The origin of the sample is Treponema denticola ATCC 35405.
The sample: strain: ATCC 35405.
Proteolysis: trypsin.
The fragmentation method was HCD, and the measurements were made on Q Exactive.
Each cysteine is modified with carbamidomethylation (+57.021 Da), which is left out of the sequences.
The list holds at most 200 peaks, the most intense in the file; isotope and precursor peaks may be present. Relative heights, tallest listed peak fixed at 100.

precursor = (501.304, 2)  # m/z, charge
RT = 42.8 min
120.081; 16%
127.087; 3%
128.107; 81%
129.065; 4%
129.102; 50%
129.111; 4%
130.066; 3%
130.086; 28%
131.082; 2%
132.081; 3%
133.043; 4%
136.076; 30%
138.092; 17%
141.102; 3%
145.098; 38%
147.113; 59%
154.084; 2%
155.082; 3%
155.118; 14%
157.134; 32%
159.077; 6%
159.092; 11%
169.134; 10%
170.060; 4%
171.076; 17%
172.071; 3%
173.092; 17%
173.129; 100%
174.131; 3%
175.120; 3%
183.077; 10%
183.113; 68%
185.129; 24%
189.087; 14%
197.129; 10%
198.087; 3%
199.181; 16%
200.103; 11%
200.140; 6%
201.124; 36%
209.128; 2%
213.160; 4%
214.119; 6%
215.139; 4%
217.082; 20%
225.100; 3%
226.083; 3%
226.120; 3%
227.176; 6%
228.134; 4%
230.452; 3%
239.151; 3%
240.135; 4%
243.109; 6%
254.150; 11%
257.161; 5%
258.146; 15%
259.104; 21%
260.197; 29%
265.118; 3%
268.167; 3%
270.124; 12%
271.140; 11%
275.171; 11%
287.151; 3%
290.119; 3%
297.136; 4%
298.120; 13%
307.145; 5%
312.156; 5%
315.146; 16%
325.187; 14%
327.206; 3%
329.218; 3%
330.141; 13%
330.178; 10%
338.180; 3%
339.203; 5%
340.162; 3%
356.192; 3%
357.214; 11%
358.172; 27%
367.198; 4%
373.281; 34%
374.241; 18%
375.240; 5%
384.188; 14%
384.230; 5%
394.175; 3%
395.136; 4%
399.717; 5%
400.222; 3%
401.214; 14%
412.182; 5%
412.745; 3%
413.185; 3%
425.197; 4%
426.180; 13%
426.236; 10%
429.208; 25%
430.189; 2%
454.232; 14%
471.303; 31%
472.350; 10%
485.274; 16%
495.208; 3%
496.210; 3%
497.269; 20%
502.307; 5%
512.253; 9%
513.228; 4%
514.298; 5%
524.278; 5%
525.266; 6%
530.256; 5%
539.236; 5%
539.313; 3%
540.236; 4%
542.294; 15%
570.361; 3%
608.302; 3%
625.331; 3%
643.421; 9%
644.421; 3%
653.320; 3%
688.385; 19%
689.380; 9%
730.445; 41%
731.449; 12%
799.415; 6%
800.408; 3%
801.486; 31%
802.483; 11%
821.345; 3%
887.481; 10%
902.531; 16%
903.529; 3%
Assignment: VTASGNVLLK
Est. probability: 99%
Modified residues: none | Monoisotopic mass: 1000.5917 Da | Explained intensity: 39% | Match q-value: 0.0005 | Protein: Protein-export membrane protein SecF (secF, Q73PW5) | Taxon: Treponema denticola | Neutral mass: 1000.593 Da | Residues whose order the peaks leave open: S4-N6
Marked peaks: y1 at 147.113 | y2 at 260.197 | y3 at 373.281 | y4 at 472.350 | y7 at 730.445 | y8 at 801.486 | y9 at 902.531 | b2 at 201.124 | b6 at 530.256 | y1-H2O at 129.102 | y1-NH3 at 130.086 | y7-NH3 2+ at 357.214 | b2-H2O at 183.113 | b3-H2O at 254.150 | b6-NH3 at 513.228 | a2 at 173.129 | int(SGN) at 259.104 | int(GNV) at 271.140 | int(ASGN) at 330.141 | int(SGNV) at 358.172 | a2 13C at 174.131 | y7 13C at 731.449 | y8 13C at 802.483 | y9 13C at 903.529